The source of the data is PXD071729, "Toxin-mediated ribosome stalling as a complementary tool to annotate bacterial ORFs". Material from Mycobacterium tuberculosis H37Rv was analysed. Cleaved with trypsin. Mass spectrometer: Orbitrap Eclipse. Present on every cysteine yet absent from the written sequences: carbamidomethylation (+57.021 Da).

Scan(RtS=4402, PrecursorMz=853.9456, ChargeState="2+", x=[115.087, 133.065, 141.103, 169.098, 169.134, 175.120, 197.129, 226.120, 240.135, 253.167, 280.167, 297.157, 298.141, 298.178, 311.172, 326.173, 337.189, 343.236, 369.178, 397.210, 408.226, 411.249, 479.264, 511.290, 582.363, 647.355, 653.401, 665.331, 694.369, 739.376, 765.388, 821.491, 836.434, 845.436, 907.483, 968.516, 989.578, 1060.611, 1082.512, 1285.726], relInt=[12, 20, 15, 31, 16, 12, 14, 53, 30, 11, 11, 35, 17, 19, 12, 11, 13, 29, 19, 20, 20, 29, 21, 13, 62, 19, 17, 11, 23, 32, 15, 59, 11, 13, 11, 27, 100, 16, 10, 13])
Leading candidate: LRNQLLDDVSGGYTR
Conf.: 0.60
Assignments: 175.120 (y1) | 253.167 (b2-NH3) | 739.376 (y7) | 845.436 (prec-NH3 2+) | 968.516 (b8) | 1082.512 (y10)
Apparently also in the isolation window: AAAPVTPVEAPAEAPQAPAPAAPAAPVK, 3+, precursor 854.13. Ions: 311.172 (b4) | 343.236 (y3) | 511.290 (b6) | 582.363 (y6) | 653.401 (y7) | 821.491 (y9) | 907.483 (b10) | 989.578 (y11) | 1060.611 (y12) | 1285.726 (y14)